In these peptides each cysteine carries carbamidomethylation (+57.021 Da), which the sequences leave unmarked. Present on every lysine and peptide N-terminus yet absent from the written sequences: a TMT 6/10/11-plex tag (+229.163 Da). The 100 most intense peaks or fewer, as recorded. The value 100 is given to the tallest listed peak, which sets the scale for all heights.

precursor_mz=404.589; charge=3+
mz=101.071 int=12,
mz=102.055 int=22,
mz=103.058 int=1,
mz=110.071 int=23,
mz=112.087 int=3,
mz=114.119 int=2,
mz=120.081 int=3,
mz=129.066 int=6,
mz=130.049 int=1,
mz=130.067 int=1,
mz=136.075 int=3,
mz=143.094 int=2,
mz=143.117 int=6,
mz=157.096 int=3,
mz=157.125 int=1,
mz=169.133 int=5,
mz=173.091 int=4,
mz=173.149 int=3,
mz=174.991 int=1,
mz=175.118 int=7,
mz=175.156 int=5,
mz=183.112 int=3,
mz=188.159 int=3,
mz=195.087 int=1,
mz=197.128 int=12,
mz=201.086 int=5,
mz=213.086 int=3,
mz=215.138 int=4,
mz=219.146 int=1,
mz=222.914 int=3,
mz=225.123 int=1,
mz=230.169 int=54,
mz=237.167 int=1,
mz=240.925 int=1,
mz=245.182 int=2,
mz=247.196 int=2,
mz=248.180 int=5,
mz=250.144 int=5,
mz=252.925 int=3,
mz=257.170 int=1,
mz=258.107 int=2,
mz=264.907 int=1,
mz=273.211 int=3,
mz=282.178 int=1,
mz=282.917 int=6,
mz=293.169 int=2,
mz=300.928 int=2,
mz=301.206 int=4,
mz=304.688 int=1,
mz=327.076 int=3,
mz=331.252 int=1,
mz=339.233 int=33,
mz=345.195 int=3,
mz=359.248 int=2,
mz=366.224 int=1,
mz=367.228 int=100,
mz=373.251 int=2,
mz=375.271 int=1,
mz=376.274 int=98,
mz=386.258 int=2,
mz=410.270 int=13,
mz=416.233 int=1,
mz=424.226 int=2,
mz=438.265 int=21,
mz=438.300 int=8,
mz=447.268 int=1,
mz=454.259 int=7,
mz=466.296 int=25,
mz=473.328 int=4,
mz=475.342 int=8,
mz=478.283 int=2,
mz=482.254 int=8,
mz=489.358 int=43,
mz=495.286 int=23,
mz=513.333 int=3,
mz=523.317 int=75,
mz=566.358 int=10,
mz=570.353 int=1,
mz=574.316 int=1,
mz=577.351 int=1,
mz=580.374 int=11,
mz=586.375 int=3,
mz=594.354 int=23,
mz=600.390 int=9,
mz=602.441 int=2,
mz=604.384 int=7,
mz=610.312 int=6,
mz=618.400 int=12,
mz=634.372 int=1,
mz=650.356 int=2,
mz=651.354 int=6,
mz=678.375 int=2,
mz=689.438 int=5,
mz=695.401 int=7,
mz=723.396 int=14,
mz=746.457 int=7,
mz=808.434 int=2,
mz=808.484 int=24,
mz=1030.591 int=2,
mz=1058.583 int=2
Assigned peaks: y1 +K (376.274), y2 +L (489.358), y2++ (245.182), y3 +E (618.400), y4 +A (689.438), y5 +G (746.457), b1 +H (367.228), b2 +V (466.296), b3 +G (523.317), b4 +A (594.354), b5 +E (723.396), y1-NH3 (359.248), y3-H2O (600.390), a1 (339.233), a2 (438.300), a4 (566.358), a5 (695.401), internal GA-CO (101.071), internal GA (129.066), internal VG (157.096), internal AE-CO (173.091), internal AE (201.086), internal GAE (258.107), immonium E (102.055), immonium H (110.071), intact tag (230.169), immonium E iso1 (103.058), internal GA iso1 (130.067)
Peptide candidates:
1. HVGAELK (confident)
Calculated monoisotopic mass: 1210.7440 Da
Matched intensity: 67%
Backbone bonds with an ion: 6 of 6
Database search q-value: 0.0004
Protein: Dolichyl-diphosphooligosaccharide--protein glycosyltransferase subunit 1 (NEMVEDRAFT_v1g241029, A7RVR9)
Location: 249-255
Organism: Nematostella vectensis
Observed mass: 1210.745 Da
Order not shown by the fragments: none

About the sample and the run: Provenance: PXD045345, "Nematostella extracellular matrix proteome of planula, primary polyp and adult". Sample source (organism): Nematostella vectensis. Conditions of this sample: material: decellularized mesoglea (extracellular matrix). The digestion used trypsin. Instrument of acquisition: Q Exactive.